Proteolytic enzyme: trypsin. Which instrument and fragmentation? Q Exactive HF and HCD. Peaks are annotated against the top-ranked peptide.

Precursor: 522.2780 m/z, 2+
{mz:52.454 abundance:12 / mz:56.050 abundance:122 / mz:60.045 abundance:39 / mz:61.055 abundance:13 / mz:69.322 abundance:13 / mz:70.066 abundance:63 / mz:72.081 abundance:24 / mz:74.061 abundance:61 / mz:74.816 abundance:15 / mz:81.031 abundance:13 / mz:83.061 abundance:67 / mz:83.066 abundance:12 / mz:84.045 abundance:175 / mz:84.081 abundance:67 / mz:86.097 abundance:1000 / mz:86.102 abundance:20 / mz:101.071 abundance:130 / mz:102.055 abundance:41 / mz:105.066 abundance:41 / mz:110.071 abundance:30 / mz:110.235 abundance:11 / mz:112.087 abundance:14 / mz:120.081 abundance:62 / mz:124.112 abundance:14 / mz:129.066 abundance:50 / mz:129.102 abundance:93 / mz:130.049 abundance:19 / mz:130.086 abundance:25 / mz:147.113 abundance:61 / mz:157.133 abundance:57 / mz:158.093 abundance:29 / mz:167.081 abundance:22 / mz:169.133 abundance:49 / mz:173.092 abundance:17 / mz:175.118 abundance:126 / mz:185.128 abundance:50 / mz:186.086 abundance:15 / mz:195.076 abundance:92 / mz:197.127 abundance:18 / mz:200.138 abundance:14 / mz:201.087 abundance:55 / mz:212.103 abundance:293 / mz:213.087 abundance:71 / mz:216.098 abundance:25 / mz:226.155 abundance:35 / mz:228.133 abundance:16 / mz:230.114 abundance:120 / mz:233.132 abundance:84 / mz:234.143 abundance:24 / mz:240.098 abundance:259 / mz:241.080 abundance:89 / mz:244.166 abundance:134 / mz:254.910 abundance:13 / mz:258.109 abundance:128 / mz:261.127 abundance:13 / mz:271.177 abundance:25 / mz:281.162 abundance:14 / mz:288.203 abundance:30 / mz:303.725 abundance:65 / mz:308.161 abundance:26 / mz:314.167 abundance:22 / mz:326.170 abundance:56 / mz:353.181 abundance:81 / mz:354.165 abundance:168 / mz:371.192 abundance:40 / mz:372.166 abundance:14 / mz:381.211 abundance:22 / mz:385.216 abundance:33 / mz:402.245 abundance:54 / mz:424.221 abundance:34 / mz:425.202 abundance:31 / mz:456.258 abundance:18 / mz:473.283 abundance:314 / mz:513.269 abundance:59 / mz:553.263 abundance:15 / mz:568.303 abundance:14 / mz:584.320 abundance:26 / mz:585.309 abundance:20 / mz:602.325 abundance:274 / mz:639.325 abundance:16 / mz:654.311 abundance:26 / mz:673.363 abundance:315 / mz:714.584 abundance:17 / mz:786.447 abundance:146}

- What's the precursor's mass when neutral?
  (m/z − 1.00728) × 2 = 1042.541 Da.

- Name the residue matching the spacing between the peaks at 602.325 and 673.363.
  The gap equals 71.038 and corresponds to alanine (A), which has a residue mass of 71.037.

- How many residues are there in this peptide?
  Residue count: 9.

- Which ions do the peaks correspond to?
  m/z 175.118: y1
m/z 288.203: y2
m/z 402.245: y3
m/z 473.283: y4
m/z 602.325: y5
m/z 673.363: y6
m/z 786.447: y7
m/z 258.109: b2
m/z 371.192: b3
m/z 158.093: y1-NH3
m/z 271.177: y2-NH3
m/z 385.216: y3-NH3
m/z 456.258: y4-NH3
m/z 584.320: y5-H2O
m/z 240.098: b2-H2O
m/z 241.080: b2-NH3
m/z 353.181: b3-H2O
m/z 354.165: b3-NH3
m/z 424.221: b4-H2O
m/z 425.202: b4-NH3
m/z 553.263: b5-H2O
m/z 101.071: a1
m/z 230.114: a2
m/z 513.269: prec-H2O^2
m/z 157.133: LA-CO internal
m/z 173.092: AE-CO internal
m/z 185.128: LA internal
m/z 186.086: AN internal
m/z 200.138: NL-CO internal
m/z 201.087: AE internal
m/z 228.133: NL internal
m/z 84.045: E-H2O immonium
m/z 86.097: L/I immonium
m/z 102.055: E immonium
m/z 112.087: R-NH3 immonium

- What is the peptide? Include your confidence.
  QELAEANLR
Confidence: very strong

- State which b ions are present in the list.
  b2 and b3.

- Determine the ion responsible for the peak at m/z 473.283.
  At m/z 473.283: y4, corresponding to the last 4 residues (ANLR), charge 1+.

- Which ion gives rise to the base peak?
  Assignment for m/z 86.097: L/I immonium, i.e. the immonium ion of leucine or isoleucine.